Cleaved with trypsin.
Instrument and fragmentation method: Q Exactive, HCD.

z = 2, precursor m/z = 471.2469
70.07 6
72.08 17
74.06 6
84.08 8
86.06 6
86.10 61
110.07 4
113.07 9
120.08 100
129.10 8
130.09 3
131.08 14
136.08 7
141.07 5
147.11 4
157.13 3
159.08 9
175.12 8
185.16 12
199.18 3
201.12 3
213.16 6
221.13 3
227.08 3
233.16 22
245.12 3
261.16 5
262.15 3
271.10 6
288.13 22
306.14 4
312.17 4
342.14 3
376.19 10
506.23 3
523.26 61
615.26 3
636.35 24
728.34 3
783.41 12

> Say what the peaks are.
ion	m/z
y(1) +R	175.12
y(2) +S	262.15
y(3) +N	376.19
y(4) +F	523.26
y(5) +I	636.35
y(6) +F	783.41
b(2) +GT	159.08
b(3) +F	306.14
y(2)-NH3	245.12
y(4)-NH3	506.23
b(2)-H2O	141.07
b(3)-H2O	288.13
a(2)	131.08
int. FI-CO	233.16
int. FI	261.16
Imm-T	74.06
Imm-L/I	86.10
Imm-F	120.08

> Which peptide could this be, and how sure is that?
GTFIFNSR - 99%

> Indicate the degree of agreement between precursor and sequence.
Since the calculated m/z is 471.2456, the error works out to +2.7 ppm.

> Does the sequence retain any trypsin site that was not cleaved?
None were missed.

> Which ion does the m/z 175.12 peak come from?
m/z 175.12, ion y(1), the last residue (R), charge 1+.

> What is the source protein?
Peptidase U32 (Cthe_1010, A3DE63, Acetivibrio thermocellus), residues 222 to 229.